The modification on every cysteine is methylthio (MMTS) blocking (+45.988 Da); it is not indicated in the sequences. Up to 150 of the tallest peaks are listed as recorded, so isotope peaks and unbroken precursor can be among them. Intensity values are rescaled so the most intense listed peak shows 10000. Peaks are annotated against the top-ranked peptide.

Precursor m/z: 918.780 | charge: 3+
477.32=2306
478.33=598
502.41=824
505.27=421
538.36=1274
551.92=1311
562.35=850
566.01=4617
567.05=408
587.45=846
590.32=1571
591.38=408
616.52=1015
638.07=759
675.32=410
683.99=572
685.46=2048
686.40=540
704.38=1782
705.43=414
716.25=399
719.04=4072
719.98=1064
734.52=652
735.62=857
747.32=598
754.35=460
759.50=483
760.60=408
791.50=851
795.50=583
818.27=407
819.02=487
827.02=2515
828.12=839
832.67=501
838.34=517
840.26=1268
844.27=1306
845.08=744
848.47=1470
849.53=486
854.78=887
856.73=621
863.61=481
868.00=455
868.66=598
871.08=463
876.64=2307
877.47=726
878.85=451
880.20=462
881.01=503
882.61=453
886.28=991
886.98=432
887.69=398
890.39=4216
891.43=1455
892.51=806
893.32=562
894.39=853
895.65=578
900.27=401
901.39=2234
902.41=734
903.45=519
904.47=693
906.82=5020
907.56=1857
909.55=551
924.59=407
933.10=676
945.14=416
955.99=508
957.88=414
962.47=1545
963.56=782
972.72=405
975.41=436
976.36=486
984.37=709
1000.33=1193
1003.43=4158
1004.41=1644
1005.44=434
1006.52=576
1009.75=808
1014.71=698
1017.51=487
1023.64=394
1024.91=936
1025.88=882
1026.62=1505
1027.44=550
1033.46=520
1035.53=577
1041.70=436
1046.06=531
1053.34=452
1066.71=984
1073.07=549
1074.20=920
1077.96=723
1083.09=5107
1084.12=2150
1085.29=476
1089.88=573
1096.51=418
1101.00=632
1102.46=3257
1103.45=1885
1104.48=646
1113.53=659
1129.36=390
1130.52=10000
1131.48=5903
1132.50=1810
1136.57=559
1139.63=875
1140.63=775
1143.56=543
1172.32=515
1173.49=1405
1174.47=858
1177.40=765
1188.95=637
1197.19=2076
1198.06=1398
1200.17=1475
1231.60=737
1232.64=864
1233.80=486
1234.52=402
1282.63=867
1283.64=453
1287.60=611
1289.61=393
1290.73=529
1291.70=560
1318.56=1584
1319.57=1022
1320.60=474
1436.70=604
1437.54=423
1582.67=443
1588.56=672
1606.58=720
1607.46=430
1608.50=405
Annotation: 538.36 -> y4, 685.46 -> y5 +F, 848.47 -> y6 +Y, 962.47 -> y7 +N, 1033.46 -> y8 +A, 1130.52 -> y9 +P, 566.01 -> y9²⁺, 1231.60 -> y10 +T, 1318.56 -> y11 +S, 791.50 -> y13²⁺ +NC, 827.02 -> y14²⁺ +A, 876.64 -> y15²⁺ +V, 1083.09 -> y18²⁺ +NWI, 1139.63 -> y19²⁺ +I, 1197.19 -> y20²⁺ +D, 844.27 -> y21³⁺ +H, 477.32 -> b4, 590.32 -> b5 +I, 704.38 -> b6 +N, 890.39 -> b7 +W, 1003.43 -> b8 +I, 502.41 -> b8²⁺, 1102.46 -> b9 +V, 1173.49 -> b10 +A, 587.45 -> b10²⁺, 1287.60 -> b11 +N, 1436.70 -> b12 +C, 719.04 -> b12²⁺, 551.92 -> b9²⁺ or y14³⁺, 616.52 -> y10²⁺ or y16-H2O³⁺, 478.33 -> b4 13C, 591.38 -> b5 13C, 686.40 -> y5 13C, 705.43 -> b6 13C, 849.53 -> y6 13C, 891.43 -> b7 13C, 963.56 -> y7 13C, 1004.41 -> b8 13C, 1103.45 -> b9 13C, 1131.48 -> y9 13C, 1174.47 -> b10 13C, 1319.57 -> y11 13C, 1437.54 -> b12 13C
Peptide: [Gln->pyro-Glu]-QLHDINWIVANCSTPANYFHILR
Chance of being right: 0.99
Chemical formula: C125H184N34O33S2 | Calculated mass: 2753.3206 Da | Share of listed intensity explained: 52% | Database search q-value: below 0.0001 | Protein: 2-oxoglutarate dehydrogenase complex component E1 (BEMITA_LOCUS5149, A0A9P0F2D5) | Measured neutral mass: 2753.318 Da

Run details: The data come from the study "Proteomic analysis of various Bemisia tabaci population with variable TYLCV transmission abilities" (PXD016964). The sample is from Bemisia tabaci. Peptides were produced with trypsin as the protease. Instrument used: LTQ Orbitrap Velos. MS2 resolution: low (0.5 m/z tolerance).